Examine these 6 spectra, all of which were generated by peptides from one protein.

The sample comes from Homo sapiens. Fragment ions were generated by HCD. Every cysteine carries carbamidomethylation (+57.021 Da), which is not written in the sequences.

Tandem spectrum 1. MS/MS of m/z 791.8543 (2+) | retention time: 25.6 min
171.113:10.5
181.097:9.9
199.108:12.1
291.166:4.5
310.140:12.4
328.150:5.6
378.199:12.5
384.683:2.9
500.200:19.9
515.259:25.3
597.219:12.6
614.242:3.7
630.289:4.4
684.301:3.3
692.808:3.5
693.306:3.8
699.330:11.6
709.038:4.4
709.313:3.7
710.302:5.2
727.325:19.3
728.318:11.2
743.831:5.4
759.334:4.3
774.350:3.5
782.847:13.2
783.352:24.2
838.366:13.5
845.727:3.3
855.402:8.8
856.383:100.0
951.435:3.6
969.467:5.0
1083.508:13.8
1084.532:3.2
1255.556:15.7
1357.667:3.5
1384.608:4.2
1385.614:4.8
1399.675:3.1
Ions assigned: 291.166 = y3, 378.199 = y4, 515.259 = y5, 630.289 = y6, 759.334 = y7, 856.383 = y8, 969.467 = y9, 1083.508 = y10, 1255.556 = y12, 1384.608 = y13, 692.808 = y13²⁺, 199.108 = b2, 328.150 = b3, 500.200 = b5, 614.242 = b6, 727.325 = b7, 838.366 = y8-H2O, 181.097 = b2-H2O, 310.140 = b3-H2O, 597.219 = b6-NH3, 709.313 = b7-H2O, 710.302 = b7-NH3, 171.113 = a2, 699.330 = a7, 782.847 = p-H2O²⁺, 783.352 = p-NH3²⁺, 693.306 = y13²⁺ 13C, 1385.614 = y13 13C
Likeliest peptide: PTEGDNLPEN[Deamidated]HSGSK (confidence 99%)

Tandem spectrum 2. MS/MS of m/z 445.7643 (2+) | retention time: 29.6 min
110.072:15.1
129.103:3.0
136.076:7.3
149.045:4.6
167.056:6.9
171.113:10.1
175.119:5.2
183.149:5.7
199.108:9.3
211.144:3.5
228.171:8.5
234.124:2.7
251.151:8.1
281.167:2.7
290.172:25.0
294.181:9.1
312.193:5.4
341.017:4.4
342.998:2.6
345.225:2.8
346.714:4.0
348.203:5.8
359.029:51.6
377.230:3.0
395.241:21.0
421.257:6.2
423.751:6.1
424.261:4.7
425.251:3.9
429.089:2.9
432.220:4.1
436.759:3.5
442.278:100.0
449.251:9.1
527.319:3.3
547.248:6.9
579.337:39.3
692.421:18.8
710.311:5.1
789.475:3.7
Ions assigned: 175.119 = y1, 345.225 = y3, 442.278 = y4, 579.337 = y5, 290.172 = y5²⁺, 692.421 = y6, 346.714 = y6²⁺, 789.475 = y7, 395.241 = y7²⁺, 199.108 = b2, 312.193 = b3, 449.251 = b4, 425.251 = y4-NH3, 294.181 = b3-H2O, 171.113 = a2, 421.257 = a4, 436.759 = p-H2O²⁺, 183.149 = internal PL-CO, 211.144 = internal PL, 251.151 = internal LH, 348.203 = internal PLH, 110.072 = immonium H
Likeliest peptide: TPLHPLGR (confidence 99%)

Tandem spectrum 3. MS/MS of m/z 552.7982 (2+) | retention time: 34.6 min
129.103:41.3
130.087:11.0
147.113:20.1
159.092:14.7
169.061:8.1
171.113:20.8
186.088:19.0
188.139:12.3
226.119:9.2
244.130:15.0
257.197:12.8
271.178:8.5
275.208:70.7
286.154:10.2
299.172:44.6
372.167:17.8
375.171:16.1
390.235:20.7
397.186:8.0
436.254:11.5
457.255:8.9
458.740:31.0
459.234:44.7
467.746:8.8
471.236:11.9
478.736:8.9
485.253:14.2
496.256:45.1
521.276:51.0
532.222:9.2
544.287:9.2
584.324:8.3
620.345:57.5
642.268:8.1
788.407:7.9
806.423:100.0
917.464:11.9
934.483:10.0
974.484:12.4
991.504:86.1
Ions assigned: 147.113 = y1, 275.208 = y2, 390.235 = y3, 521.276 = y4, 620.345 = y5, 806.423 = y6, 934.483 = y7, 467.746 = y7²⁺, 991.504 = y8, 496.256 = y8²⁺, 171.113 = b2, 299.172 = b3, 485.253 = b4, 584.324 = b5, 129.103 = y1-H2O, 130.087 = y1-NH3, 257.197 = y2-H2O, 788.407 = y6-H2O, 917.464 = y7-NH3, 458.740 = y7-H2O²⁺, 459.234 = y7-NH3²⁺, 974.484 = y8-NH3, 471.236 = b8-NH3²⁺, 271.178 = a3, 457.255 = a4, 544.287 = p-NH3²⁺, 186.088 = internal GQ, 244.130 = internal DK, 286.154 = internal WV, 372.167 = internal GQW, 375.171 = internal MDK, 532.222 = internal WVMD, 159.092 = immonium W
Likeliest peptide: IGQWVMDKK (confidence 99%)

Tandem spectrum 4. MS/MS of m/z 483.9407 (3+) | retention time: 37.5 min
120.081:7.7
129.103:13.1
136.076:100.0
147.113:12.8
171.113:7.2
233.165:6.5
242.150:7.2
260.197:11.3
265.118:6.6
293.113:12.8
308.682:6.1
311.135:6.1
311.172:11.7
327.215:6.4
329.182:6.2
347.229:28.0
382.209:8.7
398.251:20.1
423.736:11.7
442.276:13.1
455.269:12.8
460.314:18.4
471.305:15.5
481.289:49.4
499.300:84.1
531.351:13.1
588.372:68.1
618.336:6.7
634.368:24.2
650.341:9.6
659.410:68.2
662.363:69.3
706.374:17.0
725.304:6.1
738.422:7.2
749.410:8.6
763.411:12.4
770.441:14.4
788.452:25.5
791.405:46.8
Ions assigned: 147.113 = y1, 260.197 = y2, 347.229 = y3, 460.314 = y4, 531.351 = y5, 588.372 = y6, 659.410 = y7, 788.452 = y8, 327.215 = b3, 398.251 = b4, 499.300 = b5, 662.363 = b6, 791.405 = b7, 129.103 = y1-H2O, 770.441 = y8-H2O, 481.289 = b5-H2O, 471.305 = a5, 634.368 = a6, 763.411 = a7, 171.113 = internal VA, 242.150 = internal VAA, 265.118 = internal TY, 293.113 = internal YE, 329.182 = internal GALS, 136.076 = immonium Y
Likeliest peptide: RVAATYEAGALSLK (confidence 99%)

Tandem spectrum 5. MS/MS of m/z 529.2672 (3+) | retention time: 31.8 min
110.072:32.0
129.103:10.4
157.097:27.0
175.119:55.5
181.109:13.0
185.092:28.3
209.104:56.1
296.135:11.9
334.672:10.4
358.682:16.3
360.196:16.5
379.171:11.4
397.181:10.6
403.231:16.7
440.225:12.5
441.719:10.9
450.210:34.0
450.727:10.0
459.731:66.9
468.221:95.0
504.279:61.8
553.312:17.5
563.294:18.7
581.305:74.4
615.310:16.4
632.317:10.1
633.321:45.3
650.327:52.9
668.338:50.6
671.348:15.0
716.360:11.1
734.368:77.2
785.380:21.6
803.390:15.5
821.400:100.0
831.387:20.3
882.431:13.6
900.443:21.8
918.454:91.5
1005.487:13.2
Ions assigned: 175.119 = y1, 403.231 = y3, 504.279 = y4, 633.321 = y5, 734.368 = y6, 821.400 = y7, 918.454 = y8, 459.731 = y8²⁺, 1005.487 = y9, 209.104 = b2, 296.135 = b3, 397.181 = b4, 468.221 = b5, 581.305 = b6, 668.338 = b7, 334.672 = b7²⁺, 615.310 = y5-H2O, 716.360 = y6-H2O, 358.682 = y6-H2O²⁺, 803.390 = y7-H2O, 900.443 = y8-H2O, 450.727 = y8-H2O²⁺, 379.171 = b4-H2O, 450.210 = b5-H2O, 563.294 = b6-H2O, 650.327 = b7-H2O, 181.109 = a2, 440.225 = a5, 553.312 = a6, 157.097 = internal SP-CO, 185.092 = internal SP, 110.072 = immonium H
Likeliest peptide: HASTALSPSTETLDR (confidence 99%)

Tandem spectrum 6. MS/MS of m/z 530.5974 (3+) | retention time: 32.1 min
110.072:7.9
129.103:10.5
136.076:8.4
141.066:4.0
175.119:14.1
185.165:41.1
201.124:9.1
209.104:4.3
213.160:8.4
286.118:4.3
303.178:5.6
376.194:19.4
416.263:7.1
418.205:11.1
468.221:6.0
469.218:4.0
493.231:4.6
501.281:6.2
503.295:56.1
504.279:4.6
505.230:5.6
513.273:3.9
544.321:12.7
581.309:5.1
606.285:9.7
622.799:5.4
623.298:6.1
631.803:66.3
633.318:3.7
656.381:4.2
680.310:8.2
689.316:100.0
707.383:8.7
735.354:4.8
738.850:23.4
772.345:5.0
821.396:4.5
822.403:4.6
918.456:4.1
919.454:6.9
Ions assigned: 175.119 = y1, 376.194 = y4, 606.285 = y6, 631.803 = y11²⁺, 689.316 = y12²⁺, 738.850 = y13²⁺, 213.160 = b2, 622.799 = y11-H2O²⁺, 680.310 = y12-H2O²⁺, 185.165 = a2, 623.298 = y11-H2O²⁺ 13C
Likeliest peptide: LVDIREEETEGGSR (confidence 99%)
Apparently also in the isolation window: HASTALSPSTETLDR/3 at m/z 529.27, with 209.104 = b2, 468.221 = b5, 504.279 = y4, 581.309 = b6, 633.318 = y5, 821.396 = y7, 918.456 = y8

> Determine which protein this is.
Alsin (ALS2, Q96Q42).